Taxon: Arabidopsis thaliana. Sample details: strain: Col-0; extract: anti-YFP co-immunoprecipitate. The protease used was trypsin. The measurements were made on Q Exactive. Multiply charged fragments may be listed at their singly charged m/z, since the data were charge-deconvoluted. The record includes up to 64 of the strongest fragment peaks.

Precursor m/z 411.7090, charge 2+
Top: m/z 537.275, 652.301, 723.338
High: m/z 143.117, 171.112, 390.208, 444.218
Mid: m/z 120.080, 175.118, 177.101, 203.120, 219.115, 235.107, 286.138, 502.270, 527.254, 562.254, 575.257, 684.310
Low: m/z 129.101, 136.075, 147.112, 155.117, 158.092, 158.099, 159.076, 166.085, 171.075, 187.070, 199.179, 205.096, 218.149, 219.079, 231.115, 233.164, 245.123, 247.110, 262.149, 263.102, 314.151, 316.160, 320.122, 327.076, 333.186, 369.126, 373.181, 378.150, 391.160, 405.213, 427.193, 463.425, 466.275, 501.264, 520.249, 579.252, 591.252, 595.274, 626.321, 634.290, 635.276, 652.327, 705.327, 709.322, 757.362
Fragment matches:
m/z 175.118: y1 +R
m/z 262.149: y2 +S
m/z 333.186: y3 +A
m/z 390.208: y4 +G
m/z 537.275: y5 +F
m/z 652.301: y6 +D
m/z 723.338: y7 +A
m/z 171.112: b2 +VA
m/z 286.138: b3 +D
m/z 158.092: y1-NH3
m/z 245.123: y2-NH3
m/z 316.160: y3-NH3
m/z 373.181: y4-NH3
m/z 520.249: y5-NH3
m/z 634.290: y6-H2O
m/z 635.276: y6-NH3
m/z 705.327: y7-H2O
m/z 143.117: a2
m/z 159.076: int(AS)
m/z 177.101: int(FG-CO)
m/z 187.070: int(AD)
m/z 205.096: int(FG)
m/z 235.107: int(DF-CO)
m/z 263.102: int(DF)
m/z 320.122: int(DFG)
m/z 391.160: int(ADFG)
m/z 120.080: imm F
Best match: VADFGASR, 99%
Modifications: none
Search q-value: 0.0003